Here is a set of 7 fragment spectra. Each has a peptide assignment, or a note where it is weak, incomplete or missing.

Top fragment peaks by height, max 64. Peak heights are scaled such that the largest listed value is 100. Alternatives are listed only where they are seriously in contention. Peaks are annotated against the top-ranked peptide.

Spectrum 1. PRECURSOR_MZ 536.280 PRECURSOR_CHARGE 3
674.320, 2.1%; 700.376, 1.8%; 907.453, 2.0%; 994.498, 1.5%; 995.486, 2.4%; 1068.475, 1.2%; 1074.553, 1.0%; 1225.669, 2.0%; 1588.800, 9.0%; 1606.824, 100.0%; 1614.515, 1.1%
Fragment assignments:
  907.453 y7
  994.498 y8
  700.376 b6
  674.320 b11 2+
  1606.824 parent
Hits:
  KFHTVSGSK(+86.04)C(+57.02)EIK (confidence 35%)

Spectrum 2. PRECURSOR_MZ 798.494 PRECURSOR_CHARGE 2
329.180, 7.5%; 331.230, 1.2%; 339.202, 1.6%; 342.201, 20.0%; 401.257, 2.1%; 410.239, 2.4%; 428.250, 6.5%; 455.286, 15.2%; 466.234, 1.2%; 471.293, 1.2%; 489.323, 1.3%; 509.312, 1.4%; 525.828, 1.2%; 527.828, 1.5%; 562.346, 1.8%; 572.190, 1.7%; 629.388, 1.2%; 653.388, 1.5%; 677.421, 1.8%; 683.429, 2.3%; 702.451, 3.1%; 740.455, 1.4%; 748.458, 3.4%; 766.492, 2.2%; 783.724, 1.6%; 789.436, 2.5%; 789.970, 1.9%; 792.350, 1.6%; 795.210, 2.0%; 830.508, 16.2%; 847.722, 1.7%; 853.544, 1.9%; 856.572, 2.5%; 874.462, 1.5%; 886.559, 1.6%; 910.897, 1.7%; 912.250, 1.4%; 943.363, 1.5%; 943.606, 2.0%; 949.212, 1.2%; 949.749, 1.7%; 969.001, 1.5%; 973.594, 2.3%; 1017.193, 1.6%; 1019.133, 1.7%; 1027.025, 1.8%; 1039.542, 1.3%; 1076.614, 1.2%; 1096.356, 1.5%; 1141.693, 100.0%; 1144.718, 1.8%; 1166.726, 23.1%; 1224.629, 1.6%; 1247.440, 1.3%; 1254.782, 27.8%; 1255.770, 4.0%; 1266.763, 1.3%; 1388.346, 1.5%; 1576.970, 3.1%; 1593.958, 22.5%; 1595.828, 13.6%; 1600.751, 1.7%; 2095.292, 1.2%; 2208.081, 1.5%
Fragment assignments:
  702.451 y5
  830.508 y6
  1141.693 y9
  1254.782 y10
  342.201 b3
  455.286 b4
  653.388 b6
  471.293 y4-NH3
  562.346 y9-H2O 2+
  748.458 b7-H2O
  789.970 parent-NH3 2+
Hits:
  DLILPTIQK(+86.04)SLLR (confidence 40%)

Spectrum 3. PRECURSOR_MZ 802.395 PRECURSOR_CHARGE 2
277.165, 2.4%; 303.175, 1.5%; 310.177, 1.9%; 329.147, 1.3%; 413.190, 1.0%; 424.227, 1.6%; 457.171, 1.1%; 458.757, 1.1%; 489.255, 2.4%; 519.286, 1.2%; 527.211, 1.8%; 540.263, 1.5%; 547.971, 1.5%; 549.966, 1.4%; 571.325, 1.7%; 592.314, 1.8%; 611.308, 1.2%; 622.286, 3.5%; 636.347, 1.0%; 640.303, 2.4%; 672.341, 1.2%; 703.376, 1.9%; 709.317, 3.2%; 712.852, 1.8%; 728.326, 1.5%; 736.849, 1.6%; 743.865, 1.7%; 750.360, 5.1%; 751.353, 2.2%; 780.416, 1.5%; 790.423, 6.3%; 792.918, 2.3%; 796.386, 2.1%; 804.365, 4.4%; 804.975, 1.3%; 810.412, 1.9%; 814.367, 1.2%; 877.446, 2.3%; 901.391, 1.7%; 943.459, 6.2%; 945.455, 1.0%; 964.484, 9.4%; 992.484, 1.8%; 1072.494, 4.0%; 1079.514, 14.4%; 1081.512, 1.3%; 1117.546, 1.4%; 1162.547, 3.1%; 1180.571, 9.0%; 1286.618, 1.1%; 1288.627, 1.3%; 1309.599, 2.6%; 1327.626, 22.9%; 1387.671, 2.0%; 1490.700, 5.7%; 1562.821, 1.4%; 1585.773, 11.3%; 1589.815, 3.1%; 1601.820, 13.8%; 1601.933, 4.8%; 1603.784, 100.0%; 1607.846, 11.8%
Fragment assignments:
  303.175 y2
  489.255 y3
  703.376 y4
  790.423 y5
  877.446 y6
  964.484 y7
  1079.514 y8
  540.263 y8 2+
  1180.571 y9
  1327.626 y10
  1490.700 y11
  424.227 b3
  640.303 b5
  814.367 b7
  901.391 b8
  1162.547 y9-H2O
  1309.599 y10-H2O
  736.849 y11-H2O 2+
  622.286 b5-H2O
  709.317 b6-H2O
  1603.784 parent
Hits:
  IYFTDSSSK(+86.04)WQR (confidence 90%)
Chemical formula: C73H106N18O23
Species: Mus musculus

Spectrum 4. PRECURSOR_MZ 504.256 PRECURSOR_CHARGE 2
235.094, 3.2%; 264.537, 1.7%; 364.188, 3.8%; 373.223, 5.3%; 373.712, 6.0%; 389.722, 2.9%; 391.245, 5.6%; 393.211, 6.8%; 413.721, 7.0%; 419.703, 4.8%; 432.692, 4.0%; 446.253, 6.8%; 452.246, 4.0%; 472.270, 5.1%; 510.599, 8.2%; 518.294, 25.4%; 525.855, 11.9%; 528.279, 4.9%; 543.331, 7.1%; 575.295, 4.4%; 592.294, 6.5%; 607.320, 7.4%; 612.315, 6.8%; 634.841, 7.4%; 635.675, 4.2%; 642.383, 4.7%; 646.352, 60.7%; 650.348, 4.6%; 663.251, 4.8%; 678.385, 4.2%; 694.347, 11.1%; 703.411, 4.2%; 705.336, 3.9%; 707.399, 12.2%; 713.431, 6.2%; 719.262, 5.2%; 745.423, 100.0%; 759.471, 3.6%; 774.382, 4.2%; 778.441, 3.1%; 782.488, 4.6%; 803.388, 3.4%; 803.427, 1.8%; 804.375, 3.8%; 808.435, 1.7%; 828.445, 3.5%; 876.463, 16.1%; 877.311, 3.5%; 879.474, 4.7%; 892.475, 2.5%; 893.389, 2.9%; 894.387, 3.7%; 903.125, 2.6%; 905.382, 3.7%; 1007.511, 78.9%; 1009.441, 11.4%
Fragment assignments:
  518.294 y3
  646.352 y4
  745.423 y5
  876.463 y6
  235.094 a2
Hits:
  MMVQK(+86.04)ER (confidence 90%)
Chemical formula: C41H74N12O13S2
Species: Mus musculus

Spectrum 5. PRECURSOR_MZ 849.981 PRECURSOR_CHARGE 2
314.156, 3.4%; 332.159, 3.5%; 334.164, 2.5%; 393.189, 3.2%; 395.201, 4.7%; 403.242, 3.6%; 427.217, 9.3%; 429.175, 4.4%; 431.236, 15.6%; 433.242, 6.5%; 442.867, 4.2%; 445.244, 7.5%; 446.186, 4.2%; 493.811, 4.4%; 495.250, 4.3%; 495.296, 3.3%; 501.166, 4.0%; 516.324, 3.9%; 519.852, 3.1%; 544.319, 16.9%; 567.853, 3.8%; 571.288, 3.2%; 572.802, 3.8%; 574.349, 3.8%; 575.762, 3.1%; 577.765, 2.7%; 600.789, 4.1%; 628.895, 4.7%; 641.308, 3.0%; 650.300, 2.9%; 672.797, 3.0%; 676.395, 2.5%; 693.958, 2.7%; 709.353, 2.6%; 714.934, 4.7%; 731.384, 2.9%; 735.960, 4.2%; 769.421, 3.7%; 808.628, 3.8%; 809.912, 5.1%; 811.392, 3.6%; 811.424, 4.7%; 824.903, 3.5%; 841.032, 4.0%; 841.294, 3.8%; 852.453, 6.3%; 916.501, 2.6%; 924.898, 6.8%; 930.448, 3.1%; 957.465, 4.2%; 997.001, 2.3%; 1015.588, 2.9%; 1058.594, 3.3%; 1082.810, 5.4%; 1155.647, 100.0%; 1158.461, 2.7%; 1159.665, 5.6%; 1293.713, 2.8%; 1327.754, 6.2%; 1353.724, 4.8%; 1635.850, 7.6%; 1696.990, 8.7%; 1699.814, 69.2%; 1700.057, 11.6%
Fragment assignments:
  1058.594 y9
  1155.647 y10
  431.236 b4
  544.319 b5
  314.156 b3-H2O
  403.242 a4
  516.324 a5
Hits:
  MSLVLPPTVVK(+86.04)DSAR (confidence 35%)

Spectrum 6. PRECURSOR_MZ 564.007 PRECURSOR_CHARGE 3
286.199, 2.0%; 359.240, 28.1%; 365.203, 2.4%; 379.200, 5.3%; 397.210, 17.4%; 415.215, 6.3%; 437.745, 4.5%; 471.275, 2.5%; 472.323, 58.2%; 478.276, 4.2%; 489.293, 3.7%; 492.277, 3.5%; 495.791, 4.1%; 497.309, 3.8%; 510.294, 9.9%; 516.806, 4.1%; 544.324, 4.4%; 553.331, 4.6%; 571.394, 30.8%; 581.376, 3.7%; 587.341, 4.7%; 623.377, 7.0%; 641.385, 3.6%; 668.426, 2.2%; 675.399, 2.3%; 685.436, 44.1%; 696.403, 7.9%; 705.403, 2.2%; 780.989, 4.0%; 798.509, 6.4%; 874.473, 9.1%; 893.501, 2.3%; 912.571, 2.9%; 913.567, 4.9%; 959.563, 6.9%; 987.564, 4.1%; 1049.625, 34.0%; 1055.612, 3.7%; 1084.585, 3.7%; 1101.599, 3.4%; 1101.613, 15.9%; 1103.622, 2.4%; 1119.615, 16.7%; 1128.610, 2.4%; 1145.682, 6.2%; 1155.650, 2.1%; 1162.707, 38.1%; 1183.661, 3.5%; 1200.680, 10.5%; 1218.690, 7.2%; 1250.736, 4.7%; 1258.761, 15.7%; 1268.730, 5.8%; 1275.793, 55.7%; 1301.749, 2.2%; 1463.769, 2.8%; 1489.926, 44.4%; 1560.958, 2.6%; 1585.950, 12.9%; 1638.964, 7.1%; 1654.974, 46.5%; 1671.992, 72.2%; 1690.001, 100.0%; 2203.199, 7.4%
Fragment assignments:
  359.240 y3
  472.323 y4
  571.394 y5
  286.199 y5 2+
  685.436 y6
  798.509 y7
  912.571 y8
  1049.625 y9
  1162.707 y10
  1275.793 y11
  1489.926 y12
  497.309 y12 3+
  1560.958 y13
  780.989 y13 2+
  415.215 b3
  641.385 b5
  1119.615 b9
  1218.690 b10
  516.806 y9-NH3 2+
  1145.682 y10-NH3
  1258.761 y11-NH3
  397.210 b3-H2O
  510.294 b4-H2O
  623.377 b5-H2O
  874.473 b7-H2O
  437.745 b7-H2O 2+
  987.564 b8-H2O
  1101.599 b9-H2O
  1200.680 b10-H2O
  1690.001 parent
  478.276 int(LIHN)
Hits:
  EAK(+86.04)LIHNLNVILAR (confidence 90%)
Chemical formula: C76H132N22O21
Species: Mus musculus

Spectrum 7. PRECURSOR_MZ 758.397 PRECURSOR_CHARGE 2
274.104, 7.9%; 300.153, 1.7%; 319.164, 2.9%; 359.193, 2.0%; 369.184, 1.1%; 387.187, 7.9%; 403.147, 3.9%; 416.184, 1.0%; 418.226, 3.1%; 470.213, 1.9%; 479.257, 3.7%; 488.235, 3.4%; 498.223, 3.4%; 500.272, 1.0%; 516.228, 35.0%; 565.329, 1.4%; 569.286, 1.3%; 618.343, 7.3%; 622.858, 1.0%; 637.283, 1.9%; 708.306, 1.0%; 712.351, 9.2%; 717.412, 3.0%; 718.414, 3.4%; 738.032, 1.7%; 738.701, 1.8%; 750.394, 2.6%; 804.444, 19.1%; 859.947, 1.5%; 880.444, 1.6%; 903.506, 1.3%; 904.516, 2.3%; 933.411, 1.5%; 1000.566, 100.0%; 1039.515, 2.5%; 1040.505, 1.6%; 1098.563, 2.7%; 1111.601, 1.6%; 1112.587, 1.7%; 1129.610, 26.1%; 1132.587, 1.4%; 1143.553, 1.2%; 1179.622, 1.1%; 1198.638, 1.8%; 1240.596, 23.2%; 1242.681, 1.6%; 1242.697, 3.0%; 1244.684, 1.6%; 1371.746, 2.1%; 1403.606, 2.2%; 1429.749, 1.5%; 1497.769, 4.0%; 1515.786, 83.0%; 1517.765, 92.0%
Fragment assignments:
  319.164 y3
  418.226 y4
  618.343 y5
  717.412 y6
  804.444 y7
  903.506 y8
  1000.566 y9
  1129.610 y10
  1242.697 y11
  1371.746 y12
  274.104 b3
  387.187 b4
  516.228 b5
  712.351 b7
  1098.563 b10
  1111.601 y10-H2O
  1112.587 y10-NH3
  498.223 b5-H2O
  880.444 b9-H2O
  1179.622 b11-H2O
  359.193 a4
  488.235 a5
  1515.786 parent
  300.153 int(GEI)
Hits:
  SGEIEPVSVK(+72.02)VGDK (confidence 75%)

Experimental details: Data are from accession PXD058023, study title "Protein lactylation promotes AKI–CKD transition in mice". The biological source of the sample is Mus musculus. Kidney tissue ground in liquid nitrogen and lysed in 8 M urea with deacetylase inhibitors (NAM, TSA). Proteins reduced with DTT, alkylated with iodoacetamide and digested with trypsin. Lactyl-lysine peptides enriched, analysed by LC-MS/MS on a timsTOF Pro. The peptides come from proteins digested with trypsin. MS instrument: timsTOF Pro. Fragment m/z values are singly charged equivalents where a charge could be assigned, and as recorded otherwise.